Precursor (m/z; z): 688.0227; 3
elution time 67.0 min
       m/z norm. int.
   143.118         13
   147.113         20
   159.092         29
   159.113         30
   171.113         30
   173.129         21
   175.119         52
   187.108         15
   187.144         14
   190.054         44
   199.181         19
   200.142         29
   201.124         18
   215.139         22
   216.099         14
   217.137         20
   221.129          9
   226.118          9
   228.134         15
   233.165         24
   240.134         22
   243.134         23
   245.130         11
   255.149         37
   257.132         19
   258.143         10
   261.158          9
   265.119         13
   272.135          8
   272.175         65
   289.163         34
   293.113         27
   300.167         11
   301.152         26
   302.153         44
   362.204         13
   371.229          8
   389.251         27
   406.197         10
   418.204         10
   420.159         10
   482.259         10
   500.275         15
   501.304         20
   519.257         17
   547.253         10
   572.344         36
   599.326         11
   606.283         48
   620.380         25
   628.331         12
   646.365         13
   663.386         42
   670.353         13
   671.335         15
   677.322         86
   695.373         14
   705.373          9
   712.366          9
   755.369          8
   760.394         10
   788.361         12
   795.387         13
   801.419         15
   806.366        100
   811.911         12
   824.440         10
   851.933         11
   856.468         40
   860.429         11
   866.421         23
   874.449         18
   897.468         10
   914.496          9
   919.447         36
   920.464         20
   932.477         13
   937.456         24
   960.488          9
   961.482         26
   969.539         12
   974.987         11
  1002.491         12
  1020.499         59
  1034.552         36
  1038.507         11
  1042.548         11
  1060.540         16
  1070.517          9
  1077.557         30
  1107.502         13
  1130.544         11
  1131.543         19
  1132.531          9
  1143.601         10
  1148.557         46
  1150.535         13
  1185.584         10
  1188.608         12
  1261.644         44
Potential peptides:
1. IGMLEEKLQTLEASTENR - confident, 99%
Modifications: none
Molecular formula: C86H148N24O32S
Precursor error: +2.4 ppm
Taxon: Dreissena polymorpha
Order not shown by the fragments: L4-E6
Matched peaks: 175.119 (y1); 289.163 (y2); 418.204 (y3); 519.257 (y4); 606.283 (y5); 677.322 (y6); 806.366 (y7); 919.447 (y8); 1020.499 (y9); 1148.557 (y10); 1261.644 (y11); 695.373 (y12²⁺); 974.987 (y17²⁺); 171.113 (b2); 302.153 (b3); 801.419 (b7); 914.496 (b8); 1042.548 (b9); 1143.601 (b10); 272.135 (y2-NH3); 788.361 (y7-H2O); 1002.491 (y9-H2O); 1130.544 (y10-H2O); 1131.543 (y10-NH3); 897.468 (b8-NH3); 143.118 (a2); 371.229 (int EKL); 500.275 (int LEEK)

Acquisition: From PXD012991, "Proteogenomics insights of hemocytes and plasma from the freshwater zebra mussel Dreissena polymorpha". This one is from Dreissena polymorpha. Protease used: trypsin. Source instrument: Q Exactive.